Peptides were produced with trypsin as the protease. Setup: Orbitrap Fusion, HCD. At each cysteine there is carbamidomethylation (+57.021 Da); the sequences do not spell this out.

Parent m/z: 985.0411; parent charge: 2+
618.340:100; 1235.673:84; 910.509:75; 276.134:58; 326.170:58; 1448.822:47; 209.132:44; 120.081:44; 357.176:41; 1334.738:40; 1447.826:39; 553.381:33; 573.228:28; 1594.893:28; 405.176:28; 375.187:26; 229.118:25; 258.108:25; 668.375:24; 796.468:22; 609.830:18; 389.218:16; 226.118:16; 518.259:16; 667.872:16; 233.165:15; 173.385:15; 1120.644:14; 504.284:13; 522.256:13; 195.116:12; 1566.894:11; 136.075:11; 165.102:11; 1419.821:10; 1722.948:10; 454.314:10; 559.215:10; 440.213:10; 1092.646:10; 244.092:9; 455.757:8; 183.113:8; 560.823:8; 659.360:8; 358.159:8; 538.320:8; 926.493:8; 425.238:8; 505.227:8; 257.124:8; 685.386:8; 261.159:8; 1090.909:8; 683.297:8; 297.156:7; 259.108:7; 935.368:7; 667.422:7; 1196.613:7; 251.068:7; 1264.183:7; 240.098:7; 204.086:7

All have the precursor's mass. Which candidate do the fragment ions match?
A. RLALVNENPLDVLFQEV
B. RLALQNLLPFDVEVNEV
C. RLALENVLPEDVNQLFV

Final answer: A, RLALVNENPLDVLFQEV.

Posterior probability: 0.99
Peak labels: 120.081 [imm. F] | 229.118 [y2-H2O] | 233.165 [int. LF-CO] | 240.098 [int. QE-H2O] | 244.092 [int. NE] | 258.108 [int. QE] | 261.159 [int. LF] | 276.134 [int. FQ] | 326.170 [int. PLD] | 357.176 [y3-H2O] | 358.159 [y3-NH3] | 375.187 [y3] | 389.218 [int. LFQ] | 405.176 [int. FQE] | 425.238 [int. PLDV] | 440.213 [int. NPLD] | 454.314 [b4] | 455.757 [b8++] | 504.284 [b9++] | 505.227 [y4-NH3] | 518.259 [int. LFQE] | 522.256 [y4] | 538.320 [int. PLDVL] | 553.381 [b5] | 560.823 [b10++] | 609.830 [b11-NH3++] | 618.340 [b11++] | 659.360 [b12-NH3++] | 667.422 [b6] | 667.872 [b12++] | 668.375 [b12++ 13C] | 685.386 [int. PLDVLF] | 796.468 [b7] | 910.509 [b8] | 926.493 [b16++] | 1092.646 [a10] | 1120.644 [b10] | 1235.673 [b11] | 1334.738 [b12] | 1419.821 [a13] | 1447.826 [b13] | 1448.822 [b13 13C] | 1566.894 [a14] | 1594.893 [b14] | 1722.948 [b15]